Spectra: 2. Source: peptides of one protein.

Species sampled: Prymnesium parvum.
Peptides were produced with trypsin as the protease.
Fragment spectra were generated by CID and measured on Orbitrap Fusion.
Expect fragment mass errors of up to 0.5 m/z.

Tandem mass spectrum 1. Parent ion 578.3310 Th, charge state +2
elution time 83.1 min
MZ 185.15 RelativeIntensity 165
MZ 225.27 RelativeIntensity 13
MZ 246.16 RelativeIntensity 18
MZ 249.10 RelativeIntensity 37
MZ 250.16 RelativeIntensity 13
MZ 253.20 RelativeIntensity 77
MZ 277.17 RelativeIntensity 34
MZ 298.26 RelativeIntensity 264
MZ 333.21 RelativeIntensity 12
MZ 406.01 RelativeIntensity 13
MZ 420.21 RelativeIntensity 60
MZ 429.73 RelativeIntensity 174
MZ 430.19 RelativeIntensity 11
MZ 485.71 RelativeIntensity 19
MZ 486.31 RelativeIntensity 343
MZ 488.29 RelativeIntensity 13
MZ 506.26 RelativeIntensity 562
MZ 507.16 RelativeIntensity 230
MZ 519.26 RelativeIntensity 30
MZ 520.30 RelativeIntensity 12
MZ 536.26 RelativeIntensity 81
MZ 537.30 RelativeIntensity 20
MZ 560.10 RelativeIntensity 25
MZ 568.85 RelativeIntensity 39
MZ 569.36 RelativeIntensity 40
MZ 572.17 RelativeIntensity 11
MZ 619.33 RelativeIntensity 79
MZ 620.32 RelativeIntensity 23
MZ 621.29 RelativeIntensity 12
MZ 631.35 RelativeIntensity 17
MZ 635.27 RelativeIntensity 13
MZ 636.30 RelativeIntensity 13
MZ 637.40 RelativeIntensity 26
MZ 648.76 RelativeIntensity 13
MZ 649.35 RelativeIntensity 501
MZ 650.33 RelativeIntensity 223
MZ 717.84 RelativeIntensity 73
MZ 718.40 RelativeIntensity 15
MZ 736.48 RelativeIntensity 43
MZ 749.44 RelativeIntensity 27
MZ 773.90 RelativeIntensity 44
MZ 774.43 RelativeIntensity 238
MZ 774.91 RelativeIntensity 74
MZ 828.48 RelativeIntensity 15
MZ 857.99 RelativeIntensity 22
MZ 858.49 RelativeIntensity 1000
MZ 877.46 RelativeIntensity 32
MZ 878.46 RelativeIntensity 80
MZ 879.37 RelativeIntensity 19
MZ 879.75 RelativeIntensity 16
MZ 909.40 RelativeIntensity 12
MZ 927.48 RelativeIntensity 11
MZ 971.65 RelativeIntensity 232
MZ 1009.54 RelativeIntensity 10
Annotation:
mz,ion
858.49,y_8
506.26,b_5-H2O
486.31,y_9^2+
298.26,b_3
971.65,y_9
507.16,b_5-H2O 13C
429.73,y_8^2+
185.15,b_2
619.33,b_6-H2O
420.21,y_4
736.48,b_7
569.36,precursor-H2O^2+
519.26,y_5
637.40,b_6
620.32,b_6-H2O 13C
333.21,y_3
520.30,y_5 13C
1009.54,b_10
Best match: AILPELVSADK (almost certain)

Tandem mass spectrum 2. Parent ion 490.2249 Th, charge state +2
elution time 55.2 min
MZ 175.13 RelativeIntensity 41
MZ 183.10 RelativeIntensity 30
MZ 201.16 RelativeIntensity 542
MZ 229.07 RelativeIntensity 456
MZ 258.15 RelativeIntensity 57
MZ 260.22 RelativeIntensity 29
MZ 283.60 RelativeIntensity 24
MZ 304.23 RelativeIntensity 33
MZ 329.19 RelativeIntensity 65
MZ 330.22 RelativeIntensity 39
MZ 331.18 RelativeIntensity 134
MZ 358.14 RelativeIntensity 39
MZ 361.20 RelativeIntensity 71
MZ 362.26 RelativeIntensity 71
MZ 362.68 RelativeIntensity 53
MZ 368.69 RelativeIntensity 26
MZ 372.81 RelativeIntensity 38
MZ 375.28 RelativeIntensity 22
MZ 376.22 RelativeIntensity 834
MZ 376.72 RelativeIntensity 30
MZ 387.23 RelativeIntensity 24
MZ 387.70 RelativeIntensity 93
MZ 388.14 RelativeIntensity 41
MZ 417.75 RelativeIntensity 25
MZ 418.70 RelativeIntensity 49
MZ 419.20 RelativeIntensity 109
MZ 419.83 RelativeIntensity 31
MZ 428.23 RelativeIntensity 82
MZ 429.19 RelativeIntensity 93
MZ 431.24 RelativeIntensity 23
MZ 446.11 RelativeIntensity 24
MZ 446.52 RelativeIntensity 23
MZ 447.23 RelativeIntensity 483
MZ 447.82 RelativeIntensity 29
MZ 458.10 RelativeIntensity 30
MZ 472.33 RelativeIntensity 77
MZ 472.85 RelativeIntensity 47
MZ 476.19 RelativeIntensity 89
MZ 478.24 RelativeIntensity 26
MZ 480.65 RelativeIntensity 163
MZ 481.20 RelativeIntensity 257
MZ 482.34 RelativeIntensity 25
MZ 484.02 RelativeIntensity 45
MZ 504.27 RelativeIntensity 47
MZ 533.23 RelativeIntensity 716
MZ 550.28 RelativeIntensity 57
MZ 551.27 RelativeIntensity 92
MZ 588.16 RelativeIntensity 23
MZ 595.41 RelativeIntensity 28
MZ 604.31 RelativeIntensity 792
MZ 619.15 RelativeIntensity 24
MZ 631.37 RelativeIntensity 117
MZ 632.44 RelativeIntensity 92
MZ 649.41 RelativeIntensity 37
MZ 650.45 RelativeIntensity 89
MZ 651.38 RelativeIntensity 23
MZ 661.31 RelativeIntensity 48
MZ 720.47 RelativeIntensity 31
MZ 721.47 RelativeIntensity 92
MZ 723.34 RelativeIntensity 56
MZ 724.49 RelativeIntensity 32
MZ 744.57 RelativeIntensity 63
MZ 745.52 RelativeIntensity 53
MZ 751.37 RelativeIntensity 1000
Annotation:
mz,ion
751.37,y_7
376.22,b_3
604.31,y_6
533.23,y_5
201.16,a_2
447.23,b_4
229.07,b_2
481.20,precursor-H2O^2+
419.20,a_4
429.19,b_4-H2O
476.19,y_4
361.20,y_3
504.27,b_5
175.13,y_1
358.14,b_3-H2O
304.23,y_2
Best match: DLFAGDGER (almost certain)

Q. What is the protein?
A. Glucose-6-phosphate isomerase (AB1Y20_002933, A0AB34JAH5).

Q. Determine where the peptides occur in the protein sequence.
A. DLFAGDGER (44-52), AILPELVSADK (534-544).

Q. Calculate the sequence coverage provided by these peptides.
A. 3%, that is 20 of 578 residues.